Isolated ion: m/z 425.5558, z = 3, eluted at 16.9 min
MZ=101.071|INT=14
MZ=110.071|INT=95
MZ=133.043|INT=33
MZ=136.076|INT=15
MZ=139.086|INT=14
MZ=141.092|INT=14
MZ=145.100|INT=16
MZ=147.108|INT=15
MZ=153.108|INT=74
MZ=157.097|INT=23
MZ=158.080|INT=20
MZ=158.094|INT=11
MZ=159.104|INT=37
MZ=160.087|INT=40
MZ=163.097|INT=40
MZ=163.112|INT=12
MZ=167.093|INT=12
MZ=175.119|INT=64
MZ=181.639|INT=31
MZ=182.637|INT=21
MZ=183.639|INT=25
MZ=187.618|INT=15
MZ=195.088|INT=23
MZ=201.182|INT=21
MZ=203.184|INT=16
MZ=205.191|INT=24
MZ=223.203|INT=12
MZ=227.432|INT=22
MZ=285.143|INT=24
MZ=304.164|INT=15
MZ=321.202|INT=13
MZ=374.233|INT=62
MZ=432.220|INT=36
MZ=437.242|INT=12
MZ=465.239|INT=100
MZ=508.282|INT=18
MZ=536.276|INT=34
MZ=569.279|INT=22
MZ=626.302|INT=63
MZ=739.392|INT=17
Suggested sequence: [iTRAQ8plex]-C[Carbamidomethyl]AIGHQER 99%
Mods: an iTRAQ 8-plex tag on the N-terminus and carbamidomethylation on C1
Chemical formula: C45[13C]7H87N18[15N]O16S
Explained intensity: 51%
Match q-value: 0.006
Fragment annotation:
y(1): 175.119
y(2): 304.164
y(3): 432.220
y(4): 569.279
y(4)²⁺: 285.143
y(5): 626.302
y(6): 739.392
b(1): 465.239
b(2): 536.276
y(1)-NH3: 158.094
a(1): 437.242
a(2): 508.282
GH-CO internal: 167.093
GH internal: 195.088
imm. Q: 101.071
imm. H: 110.071
imm. C(cam): 133.043

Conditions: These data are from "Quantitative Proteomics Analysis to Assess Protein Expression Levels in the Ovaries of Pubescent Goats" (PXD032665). Taxonomy: Capra hircus. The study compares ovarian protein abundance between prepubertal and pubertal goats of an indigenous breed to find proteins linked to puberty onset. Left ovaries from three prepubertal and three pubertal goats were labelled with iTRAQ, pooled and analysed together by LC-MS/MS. Sample conditions: strain: Anhui white goat; material: ovary; itraq mix: prepubertal and pubertal ovaries. Protease for the digest: trypsin. The measurements were made on Q Exactive HF.